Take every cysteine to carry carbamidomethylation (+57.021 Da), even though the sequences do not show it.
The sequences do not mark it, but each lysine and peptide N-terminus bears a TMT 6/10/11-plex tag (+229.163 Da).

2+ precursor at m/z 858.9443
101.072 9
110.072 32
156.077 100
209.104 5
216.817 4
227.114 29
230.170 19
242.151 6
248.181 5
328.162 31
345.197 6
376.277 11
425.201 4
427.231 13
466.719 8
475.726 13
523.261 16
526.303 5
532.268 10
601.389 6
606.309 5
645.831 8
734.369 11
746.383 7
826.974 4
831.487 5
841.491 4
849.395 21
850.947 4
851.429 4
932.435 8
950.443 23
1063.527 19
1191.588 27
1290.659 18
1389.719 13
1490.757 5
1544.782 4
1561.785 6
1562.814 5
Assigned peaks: 156.077 (y1 +H) | 227.114 (y2 +A) | 328.162 (y3 +T) | 427.231 (y4 +V) | 526.303 (y5 +V) | 345.197 (b1 +D) | 606.309 (b3 +NF) | 734.369 (b4 +Q) | 849.395 (b5 +D) | 950.443 (b6 +T) | 1063.527 (b7 +L) | 1191.588 (b8 +Q) | 1290.659 (b9 +V) | 1389.719 (b10 +V) | 209.104 (y2-H2O) | 932.435 (b6-H2O) | 1544.782 (b12-NH3) | 242.151 (internal-LQ) | 101.072 (Imm-Q) | 110.072 (Imm-H) | 230.170 (whole tag)
Best match: DNFQDTLQVVTAH
Estimated confidence: very strong
Modified residues: only the fixed ones; Elemental formula: C72[13C]4H118N19[15N]O25; Precursor mass error: +3.4 ppm; Explained intensity: 76%; Backbone bonds with an ion: 11 of 12; Taxon: Rattus norvegicus; Neutral mass: 1715.874 Da; Peptide ends: one end was not made by the enzyme

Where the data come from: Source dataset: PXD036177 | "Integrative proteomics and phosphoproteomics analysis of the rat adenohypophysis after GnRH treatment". The sample comes from Rattus norvegicus. Recorded for this sample: material: adenohypophysis; multiplexed conditions: negative control and GnRH (gonadorelin) treated. Digestion was done with trypsin. The peptide ions were fragmented by HCD; the mass spectrometer was Q Exactive HF.